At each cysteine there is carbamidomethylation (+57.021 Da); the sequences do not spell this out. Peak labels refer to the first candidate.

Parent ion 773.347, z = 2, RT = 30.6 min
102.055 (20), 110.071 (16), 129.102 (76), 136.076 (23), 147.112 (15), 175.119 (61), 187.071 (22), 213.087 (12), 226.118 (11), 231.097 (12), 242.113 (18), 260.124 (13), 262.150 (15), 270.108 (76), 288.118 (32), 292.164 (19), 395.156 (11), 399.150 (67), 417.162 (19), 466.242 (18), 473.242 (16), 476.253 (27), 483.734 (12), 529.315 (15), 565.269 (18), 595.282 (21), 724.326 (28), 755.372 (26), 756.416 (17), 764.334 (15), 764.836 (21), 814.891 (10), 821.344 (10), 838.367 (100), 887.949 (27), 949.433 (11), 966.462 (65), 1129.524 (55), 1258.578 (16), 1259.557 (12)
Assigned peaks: 175.119 is y1 +R, 466.242 is y3 +YQ, 595.282 is y4 +E, 724.326 is y5 +E, 838.367 is y6 +N, 966.462 is y7 +K, 483.734 is y7++, 1129.524 is y8 +Y, 565.269 is y8++, 1258.578 is y9 +E, 187.071 is b2 +(fo)-SA, 288.118 is b3 +T, 417.162 is b4 +E, 821.344 is y6-NH3, 949.433 is y7-NH3, 270.108 is b3-H2O, 399.150 is b4-H2O, 260.124 is a3, 764.334 is precursor-H2O++, 764.836 is precursor-NH3++, 213.087 is int TE-H2O, 231.097 is int TE, 292.164 is int YK, 102.055 is immonium E, 136.076 is immonium Y
ID: (fo)-SATEYKNEEYQR
Assignment confidence: 90%
Also possible: n/a
Mods: formylation on the N-terminus
Formula: C65H96N18O26
Explained intensity: 71%
Bonds covered: 9 of 11
Protein: YTH domain-containing protein 1 (YTHDC1, Q96MU7)
Protein positions: 91-102
Order not shown by the fragments: S1-A2, Y10-Q11

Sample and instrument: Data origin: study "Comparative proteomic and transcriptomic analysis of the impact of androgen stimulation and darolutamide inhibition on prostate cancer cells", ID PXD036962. The sample is from Homo sapiens. The sample: strain: VCaP; material: prostate cancer cell line. Digestion enzyme: trypsin. Spectra from Q Exactive Plus, fragmentation method HCD.